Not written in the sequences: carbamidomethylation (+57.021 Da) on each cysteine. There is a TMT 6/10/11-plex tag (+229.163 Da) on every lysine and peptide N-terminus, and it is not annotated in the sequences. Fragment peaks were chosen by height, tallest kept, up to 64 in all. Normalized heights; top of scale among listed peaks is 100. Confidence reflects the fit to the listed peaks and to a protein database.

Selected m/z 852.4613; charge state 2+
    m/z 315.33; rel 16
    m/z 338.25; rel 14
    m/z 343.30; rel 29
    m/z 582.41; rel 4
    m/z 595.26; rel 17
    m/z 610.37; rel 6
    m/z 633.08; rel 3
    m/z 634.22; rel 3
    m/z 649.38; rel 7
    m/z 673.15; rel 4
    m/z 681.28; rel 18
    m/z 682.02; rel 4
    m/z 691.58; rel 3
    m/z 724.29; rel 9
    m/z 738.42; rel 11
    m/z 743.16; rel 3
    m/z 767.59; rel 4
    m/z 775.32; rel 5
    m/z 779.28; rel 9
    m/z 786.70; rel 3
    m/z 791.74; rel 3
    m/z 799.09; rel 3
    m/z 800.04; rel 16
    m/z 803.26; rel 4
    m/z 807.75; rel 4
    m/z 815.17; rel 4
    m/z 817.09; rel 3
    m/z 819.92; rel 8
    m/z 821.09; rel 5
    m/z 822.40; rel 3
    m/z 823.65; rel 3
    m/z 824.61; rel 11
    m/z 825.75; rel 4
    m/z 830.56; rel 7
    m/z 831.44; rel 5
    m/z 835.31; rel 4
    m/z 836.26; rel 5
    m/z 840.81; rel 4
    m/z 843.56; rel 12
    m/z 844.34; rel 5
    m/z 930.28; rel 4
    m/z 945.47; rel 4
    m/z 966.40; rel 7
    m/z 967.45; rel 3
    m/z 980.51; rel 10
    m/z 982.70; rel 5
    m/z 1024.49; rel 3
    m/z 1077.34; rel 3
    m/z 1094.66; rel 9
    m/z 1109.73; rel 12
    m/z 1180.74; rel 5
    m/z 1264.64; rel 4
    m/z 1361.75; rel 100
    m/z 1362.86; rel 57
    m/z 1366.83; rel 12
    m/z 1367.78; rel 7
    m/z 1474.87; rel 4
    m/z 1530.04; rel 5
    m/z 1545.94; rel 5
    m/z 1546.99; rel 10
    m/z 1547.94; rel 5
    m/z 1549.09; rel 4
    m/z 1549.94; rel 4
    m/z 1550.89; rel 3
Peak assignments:
338.25,y2 +YR
595.26,y5 +AGE
724.29,y6 +E
966.40,y8 +LE
1094.66,y9 +Q
1264.64,y11 +GI
633.08,y11 2+
1361.75,y12 +P
681.28,y12 2+
343.30,b1 +L
610.37,b4 +PGI
738.42,b5 +Q
980.51,b7 +LE
1109.73,b8 +E
1180.74,b9 +A
1366.83,b11 +GE
1530.04,b12 +Y
835.31,y7-H2O
315.33,a1
582.41,a4
823.65,a6
843.56,precursor-H2O 2+
967.45,y8 isotope
1362.86,y12 isotope
1367.78,b11 isotope
Interpretation: LPGIQLEEAGEYR [near certain, 99%]
Bonds covered: 9 of 12; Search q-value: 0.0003; Taxon: Homo sapiens; Measured neutral mass: 1702.908 Da

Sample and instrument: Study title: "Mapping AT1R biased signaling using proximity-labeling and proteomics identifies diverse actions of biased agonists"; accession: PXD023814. This one is from Homo sapiens. The sample: material: cells (streptavidin-enriched proximity-labeled proteins); genotype: doxycycline-inducible AT1R-APEX overexpression; extract: biotin-streptavidin enrichment; method: TMT multiplexed labeling, Orbitrap. Protein cleavage by trypsin. Fragmentation method: CID. Fragment masses are of low resolution, good to about 0.5 m/z.